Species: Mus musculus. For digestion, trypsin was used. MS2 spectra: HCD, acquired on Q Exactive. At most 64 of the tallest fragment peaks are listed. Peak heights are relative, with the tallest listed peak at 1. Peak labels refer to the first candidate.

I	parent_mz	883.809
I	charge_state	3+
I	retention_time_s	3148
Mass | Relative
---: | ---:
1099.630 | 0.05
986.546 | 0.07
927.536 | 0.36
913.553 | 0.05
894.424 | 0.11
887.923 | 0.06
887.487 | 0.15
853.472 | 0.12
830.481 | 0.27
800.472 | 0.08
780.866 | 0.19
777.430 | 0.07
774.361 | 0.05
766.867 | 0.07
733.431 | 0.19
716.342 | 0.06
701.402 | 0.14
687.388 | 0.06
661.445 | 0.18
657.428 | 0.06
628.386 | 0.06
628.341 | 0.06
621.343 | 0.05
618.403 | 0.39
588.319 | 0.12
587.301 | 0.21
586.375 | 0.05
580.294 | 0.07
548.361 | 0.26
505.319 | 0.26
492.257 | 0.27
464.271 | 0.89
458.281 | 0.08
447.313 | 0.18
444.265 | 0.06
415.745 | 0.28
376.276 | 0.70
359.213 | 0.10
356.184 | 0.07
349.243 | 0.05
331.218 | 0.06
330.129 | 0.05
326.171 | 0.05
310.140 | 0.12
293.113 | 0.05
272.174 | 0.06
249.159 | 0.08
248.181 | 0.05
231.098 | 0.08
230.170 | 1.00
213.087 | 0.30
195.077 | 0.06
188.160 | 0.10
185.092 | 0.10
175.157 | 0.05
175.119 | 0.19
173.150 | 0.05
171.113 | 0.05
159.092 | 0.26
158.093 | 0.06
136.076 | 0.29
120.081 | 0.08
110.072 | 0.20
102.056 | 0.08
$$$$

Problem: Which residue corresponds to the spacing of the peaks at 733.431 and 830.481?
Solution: The two peaks differ by 97.050; this matches proline (P), residue mass 97.053.

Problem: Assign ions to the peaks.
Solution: E immonium at 102.056, Y immonium at 136.076, W immonium at 159.092, internal PD-28 at 185.092, internal PD at 213.087, intact tag at 230.170, internal ET at 231.098, a2 at 272.174, internal YE at 293.113, internal PPD at 310.140, internal PDL at 326.171, internal DDV at 330.129, y1 at 376.276, y5^2+ at 415.745, y6^2+ at 464.271, y2 at 505.319, internal LK[TMT6plex]D at 586.375, internal K[TMT6plex]DD at 588.319, y3 at 618.403, b3 at 657.428, internal K[TMT6plex]DDV at 687.388, internal LK[TMT6plex]DD at 701.402, y4 at 733.431, y5 at 830.481, b5 at 887.487, y6 at 927.536, b6 at 986.546, b7 at 1099.630

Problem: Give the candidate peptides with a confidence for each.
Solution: WLK[TMT6plex]DDVLYETETPPDLEK[TMT6plex]
Posterior probability: 0.99
Other possibilities: none

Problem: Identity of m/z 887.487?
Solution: What appears at m/z 887.487 is b5, namely the first 5 residues (WLKDD), charge 1+.

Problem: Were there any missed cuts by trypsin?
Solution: 1 in total, after K3.

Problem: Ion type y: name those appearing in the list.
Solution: y1, y2, y3, y4, y5 and y6.

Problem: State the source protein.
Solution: Myomesin 2 (Myom2, Q14BI5), residues 1163 to 1180.